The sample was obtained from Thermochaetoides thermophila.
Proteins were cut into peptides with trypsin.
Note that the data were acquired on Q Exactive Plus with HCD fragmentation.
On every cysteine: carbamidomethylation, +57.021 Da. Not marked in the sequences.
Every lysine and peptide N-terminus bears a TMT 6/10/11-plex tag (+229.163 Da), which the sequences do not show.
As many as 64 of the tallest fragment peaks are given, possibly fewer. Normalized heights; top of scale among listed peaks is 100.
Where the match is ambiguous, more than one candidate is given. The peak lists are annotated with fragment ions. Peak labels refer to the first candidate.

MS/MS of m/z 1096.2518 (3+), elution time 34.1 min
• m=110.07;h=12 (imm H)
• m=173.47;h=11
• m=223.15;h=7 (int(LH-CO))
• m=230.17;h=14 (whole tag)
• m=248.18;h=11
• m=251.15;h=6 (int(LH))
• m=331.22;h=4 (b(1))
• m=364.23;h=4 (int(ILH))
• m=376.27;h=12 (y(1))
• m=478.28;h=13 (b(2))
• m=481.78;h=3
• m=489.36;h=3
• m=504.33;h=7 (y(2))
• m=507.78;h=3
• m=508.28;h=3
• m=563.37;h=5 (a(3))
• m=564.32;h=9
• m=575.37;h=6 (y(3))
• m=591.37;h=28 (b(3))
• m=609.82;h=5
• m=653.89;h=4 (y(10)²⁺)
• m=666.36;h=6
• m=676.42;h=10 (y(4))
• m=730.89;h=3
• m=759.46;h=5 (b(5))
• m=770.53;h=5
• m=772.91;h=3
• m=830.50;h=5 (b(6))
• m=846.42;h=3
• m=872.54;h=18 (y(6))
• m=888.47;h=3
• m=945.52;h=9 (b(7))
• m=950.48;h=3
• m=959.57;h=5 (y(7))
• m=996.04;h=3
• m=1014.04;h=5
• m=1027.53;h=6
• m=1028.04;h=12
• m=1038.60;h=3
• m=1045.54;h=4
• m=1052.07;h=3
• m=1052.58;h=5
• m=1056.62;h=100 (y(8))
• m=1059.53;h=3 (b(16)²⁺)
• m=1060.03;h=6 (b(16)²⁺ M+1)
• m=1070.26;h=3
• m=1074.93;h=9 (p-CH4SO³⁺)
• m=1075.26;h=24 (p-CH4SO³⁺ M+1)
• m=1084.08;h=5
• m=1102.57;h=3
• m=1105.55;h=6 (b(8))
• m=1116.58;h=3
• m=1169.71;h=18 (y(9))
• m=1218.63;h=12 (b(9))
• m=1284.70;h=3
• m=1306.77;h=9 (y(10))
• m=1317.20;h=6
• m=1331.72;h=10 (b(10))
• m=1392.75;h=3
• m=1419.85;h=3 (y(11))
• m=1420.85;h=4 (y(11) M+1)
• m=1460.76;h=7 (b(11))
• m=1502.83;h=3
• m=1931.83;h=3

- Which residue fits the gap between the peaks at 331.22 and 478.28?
  The observed gap, 147.06, agrees with the residue mass of phenylalanine (F), 147.07.

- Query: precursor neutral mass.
  That works out to 3285.734 Da: (m/z − 1.00728) × 3.

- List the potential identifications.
  TFLPAADCLLEM[Oxidation]M[Oxidation]ILHLPSPVTAQK (good)